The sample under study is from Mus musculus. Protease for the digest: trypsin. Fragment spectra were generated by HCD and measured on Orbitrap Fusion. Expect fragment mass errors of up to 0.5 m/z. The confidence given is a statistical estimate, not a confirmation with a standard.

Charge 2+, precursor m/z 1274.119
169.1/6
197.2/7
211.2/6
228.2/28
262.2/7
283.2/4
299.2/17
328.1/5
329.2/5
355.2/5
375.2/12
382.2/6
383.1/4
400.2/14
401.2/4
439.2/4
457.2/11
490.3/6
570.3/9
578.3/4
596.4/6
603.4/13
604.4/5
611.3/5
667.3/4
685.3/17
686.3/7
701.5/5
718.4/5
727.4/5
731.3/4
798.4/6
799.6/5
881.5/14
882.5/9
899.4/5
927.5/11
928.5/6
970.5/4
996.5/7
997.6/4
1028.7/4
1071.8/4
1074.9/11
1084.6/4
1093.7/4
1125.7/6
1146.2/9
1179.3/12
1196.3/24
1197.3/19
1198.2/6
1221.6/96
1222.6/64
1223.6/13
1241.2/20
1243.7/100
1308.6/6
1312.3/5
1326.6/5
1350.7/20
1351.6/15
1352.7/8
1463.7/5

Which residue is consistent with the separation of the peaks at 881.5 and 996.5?
Gap: 115.0 | Match: aspartate (D) | Residue mass: 115.0

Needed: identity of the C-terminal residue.
Arginine (R)

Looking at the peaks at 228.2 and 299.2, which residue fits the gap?
The difference is 71.0, which corresponds to alanine (A), residue mass 71.0.

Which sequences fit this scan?
- VQATPVMELDLEPQDYDLDISR, probability 0.99

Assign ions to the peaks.
- 211.2: b2-NH3
- 228.2: b2
- 262.2: y2
- 299.2: b3
- 375.2: y3
- 382.2: b4-H2O
- 400.2: b4
- 401.2: b4 iso1
- 490.3: y4
- 578.3: b6-H2O
- 596.4: b6
- 603.4: y5
- 604.4: y5 iso1
- 701.5: y6-NH3
- 718.4: y6
- 727.4: b7
- 881.5: y7
- 882.5: y7 iso1
- 996.5: y8
- 997.6: y8 iso1
- 1074.9: y18++
- 1084.6: b10
- 1221.6: y10
- 1222.6: y10 iso1
- 1308.6: b12-H2O
- 1326.6: b12
- 1350.7: y11
- 1351.6: y11 iso1
- 1463.7: y12

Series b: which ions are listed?
b2, b3, b4, b6, b7, b10 and b12.

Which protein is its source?
Isoform 2 of Pleckstrin homology domain-containing family A member 7 (Plekha7, Q3UIL6-2), residues 1146 to 1167 (shared; other genes: 1).